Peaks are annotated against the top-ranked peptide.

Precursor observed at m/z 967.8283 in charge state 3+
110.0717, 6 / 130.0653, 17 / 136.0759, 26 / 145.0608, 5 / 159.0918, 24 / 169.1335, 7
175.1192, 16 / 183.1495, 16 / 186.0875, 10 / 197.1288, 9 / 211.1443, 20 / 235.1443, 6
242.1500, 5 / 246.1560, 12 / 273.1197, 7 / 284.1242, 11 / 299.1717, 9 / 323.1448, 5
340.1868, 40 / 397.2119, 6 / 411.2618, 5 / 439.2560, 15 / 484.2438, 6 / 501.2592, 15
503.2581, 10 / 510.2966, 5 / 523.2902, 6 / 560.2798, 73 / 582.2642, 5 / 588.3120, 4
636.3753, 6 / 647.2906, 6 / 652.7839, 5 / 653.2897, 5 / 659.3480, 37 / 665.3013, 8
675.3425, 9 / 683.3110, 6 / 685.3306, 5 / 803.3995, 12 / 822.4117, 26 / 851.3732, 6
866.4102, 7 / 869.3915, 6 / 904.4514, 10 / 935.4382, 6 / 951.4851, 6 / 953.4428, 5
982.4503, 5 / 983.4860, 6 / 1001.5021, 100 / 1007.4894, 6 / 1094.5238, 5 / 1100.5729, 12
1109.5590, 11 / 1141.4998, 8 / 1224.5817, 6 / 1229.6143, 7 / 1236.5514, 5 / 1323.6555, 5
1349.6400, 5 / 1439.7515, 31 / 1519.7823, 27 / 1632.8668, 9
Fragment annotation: 175.1192 [y1 +R]; 588.3120 [y5]; 675.3425 [y6 +S]; 803.3995 [y8 +GA]; 904.4514 [y9 +T]; 1001.5021 [y10 +P]; 501.2592 [y10^2+]; 1100.5729 [y11 +V]; 1229.6143 [y12 +E]; 1439.7515 [y14 +PL]; 866.4102 [b7]; 953.4428 [b8 +S]; 1236.5514 [b11 +PAD]; 1349.6400 [b12 +L]; 983.4860 [y10-18]; 284.1242 [internal-PAD]; 340.1868 [internal-PLE]; 397.2119 [internal-PADL]; 439.2560 [internal-DLIP]; 510.2966 [internal-PADLI]; 136.0759 [imm Y]; 159.0918 [imm W]
Shortlist:
1. YSWTSQLSPADLIPLEVPTGASSPTQR: 99%
Theoretical neutral mass: 2900.4556 Da; Precursor mass error: +2.6 ppm; Explained intensity: 45%; Source protein: DNA polymerase subunit gamma-1 (POLG, P54098); Location: 233-259; Organism: Homo sapiens

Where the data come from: Sample source (organism): Homo sapiens. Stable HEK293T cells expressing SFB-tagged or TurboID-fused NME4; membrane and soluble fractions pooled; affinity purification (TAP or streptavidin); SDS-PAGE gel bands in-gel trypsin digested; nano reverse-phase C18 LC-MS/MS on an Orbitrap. The protease here was trypsin. Run on Q Exactive HF, fragmented with HCD.